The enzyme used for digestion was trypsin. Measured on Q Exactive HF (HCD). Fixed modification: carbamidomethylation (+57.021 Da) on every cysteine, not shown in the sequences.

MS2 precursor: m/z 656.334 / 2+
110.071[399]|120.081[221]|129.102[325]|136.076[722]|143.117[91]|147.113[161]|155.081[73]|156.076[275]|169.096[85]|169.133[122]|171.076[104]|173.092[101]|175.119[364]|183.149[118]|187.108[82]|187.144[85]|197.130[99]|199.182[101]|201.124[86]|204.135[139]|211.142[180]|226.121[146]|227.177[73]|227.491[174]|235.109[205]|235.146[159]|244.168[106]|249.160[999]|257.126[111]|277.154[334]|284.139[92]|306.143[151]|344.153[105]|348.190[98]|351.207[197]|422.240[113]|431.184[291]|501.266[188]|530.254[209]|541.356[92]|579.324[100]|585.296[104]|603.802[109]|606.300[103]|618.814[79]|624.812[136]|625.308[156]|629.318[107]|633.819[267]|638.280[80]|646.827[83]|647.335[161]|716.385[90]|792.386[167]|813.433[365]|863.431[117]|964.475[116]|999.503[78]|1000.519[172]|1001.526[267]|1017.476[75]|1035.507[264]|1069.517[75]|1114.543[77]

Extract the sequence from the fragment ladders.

The neutral mass calculated from the precursor m/z 656.334 and charge 2+ is 1310.653 Da.

Stepping through the y ions from the C-terminus, beginning from water plus a proton (19.018):
y1 156.076: +137.058 = H
y2 257.126: +101.050 = T
y3 344.153: +87.027 = S
y4 431.184: +87.031 = S
y5 530.254: +99.070 = V
y6 629.318: +99.064 = V
y7 792.386: +163.068 = Y
y8 863.431: +71.045 = A
y9 964.475: +101.044 = T
y10 1035.507: +71.032 = A
Subtract the last y ion from the whole peptide (MH+): 276.15 = a gap that may be L/I + Y (this step gives no order)

b series (read from the N-terminus; start 1.007, a proton):
b2 277.154: +276.147 = a gap that may be L/I + Y (this step gives no order)
b3 348.190: +71.036 = A

Combined: <gap 276.147>ATAYVVSSTH. These steps give only the mass of each gap.

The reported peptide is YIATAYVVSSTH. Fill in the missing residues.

276.147 = YI (calculated 276.147)
Whole peptide: calculated 1310.651 Da, measured 1310.653.

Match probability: 99%
Identified fragments:
  110.07 imm(H)
  136.08 imm(Y)
  155.08 int(AT-H2O)
  156.08 y1
  169.10 int(VS-H2O)
  173.09 int(AT)
  187.11 int(VS)
  235.11 int(AY)
  249.16 a2
  257.13 y2
  277.15 b2
  344.15 y3
  348.19 b3
  431.18 y4
  530.25 y5
  629.32 y6
  647.34 precursor-H2O²⁺
  792.39 y7
  863.43 y8
  964.48 y9
  1035.51 y10